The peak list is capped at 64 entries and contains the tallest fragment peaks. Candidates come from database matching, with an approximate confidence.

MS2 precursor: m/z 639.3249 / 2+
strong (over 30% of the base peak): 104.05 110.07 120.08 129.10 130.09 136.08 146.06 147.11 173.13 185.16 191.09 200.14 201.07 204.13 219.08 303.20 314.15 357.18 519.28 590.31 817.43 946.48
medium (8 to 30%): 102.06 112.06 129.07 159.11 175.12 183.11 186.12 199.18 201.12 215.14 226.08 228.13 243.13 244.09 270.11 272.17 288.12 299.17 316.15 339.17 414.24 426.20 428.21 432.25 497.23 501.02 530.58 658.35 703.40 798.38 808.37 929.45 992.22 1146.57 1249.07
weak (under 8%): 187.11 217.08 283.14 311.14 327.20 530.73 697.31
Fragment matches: {"Imm-E": 102.06, "Imm-M": 104.05, "y1-H2O": 129.10, "y1-NH3": 130.09, "y1": 147.11, "internal SI-CO": 173.13, "internal SI-H2O": 183.11, "y2-H2O": 186.12, "y2-NH3": 187.11, "a2": 191.09, "internal NL-CO": 200.14, "b2-H2O": 201.07, "internal SI": 201.12, "y2": 204.13, "internal IE-CO": 215.14, "internal SE": 217.08, "b2": 219.08, "internal EN-H2O": 226.08, "internal NL": 228.13, "internal IE": 243.13, "internal EN": 244.09, "internal ASE-H2O": 270.11, "internal ASE": 288.12, "internal NLA": 299.17, "y3": 303.20, "b3-H2O": 314.15, "internal SEV": 316.15, "internal IEN-H2O": 339.17, "internal IEN": 357.18, "y4-H2O": 414.24, "internal ENLA": 428.21, "y4": 432.25, "y5": 519.28, "y6": 590.31, "y7": 703.40, "y8": 817.43, "y9-NH3": 929.45, "y9": 946.48}
Peptide candidates:
#1 MSIENLASEVGK (99%)
Elemental formula: C53H92N14O20S; Theoretical neutral mass: 1276.6333 Da; Precursor mass error: +1.5 ppm; Matched intensity: 75%; Cleavages seen: 10 of 11; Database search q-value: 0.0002; Source protein: Methyl-accepting chemotaxis protein (TPE_1408, S5ZZV9); Neutral mass: 1276.635 Da; Residues whose order the peaks leave open: M1-S2

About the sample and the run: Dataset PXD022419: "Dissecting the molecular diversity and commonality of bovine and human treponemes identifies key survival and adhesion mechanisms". Sample details: organism: Treponema pedis; material: cell pellet. The proteins were cleaved with trypsin. The instrument was Q Exactive.